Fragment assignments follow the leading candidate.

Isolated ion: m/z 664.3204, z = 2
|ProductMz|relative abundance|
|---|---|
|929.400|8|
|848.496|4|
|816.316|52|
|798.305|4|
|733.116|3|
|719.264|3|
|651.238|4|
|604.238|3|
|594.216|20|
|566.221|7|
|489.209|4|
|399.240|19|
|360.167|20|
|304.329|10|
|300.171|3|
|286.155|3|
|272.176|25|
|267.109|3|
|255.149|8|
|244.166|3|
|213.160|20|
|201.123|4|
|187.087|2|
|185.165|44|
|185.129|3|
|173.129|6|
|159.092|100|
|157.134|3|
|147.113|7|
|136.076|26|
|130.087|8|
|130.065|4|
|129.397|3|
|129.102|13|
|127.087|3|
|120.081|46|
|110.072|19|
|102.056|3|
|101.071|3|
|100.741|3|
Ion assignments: 360.167 -> y3; 489.209 -> y4; 604.238 -> y5; 719.264 -> y6; 816.316 -> y7; 929.400 -> y8; 213.160 -> b2; 399.240 -> b3; 798.305 -> y7-H2O; 185.165 -> a2; 267.109 -> internal EH; 272.176 -> internal WI-CO; 286.155 -> internal VW; 300.171 -> internal WI; 594.216 -> internal PDDEH; 651.238 -> internal PDDEHG; 102.056 -> imm(E); 110.072 -> imm(H); 120.081 -> imm(F); 159.092 -> imm(W)
Peptide matches:
* LVWIPDDEHGF | 99%
PTMs: none | Elemental formula: C63H86N14O18 | Backbone bonds with an ion: 7 of 10 | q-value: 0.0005 | Peptide ends: one end was not made by the enzyme | Residues the ladder does not order: L1-V2, H9-F11

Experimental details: Protein cleavage by trypsin. Acquisition was done on Q Exactive.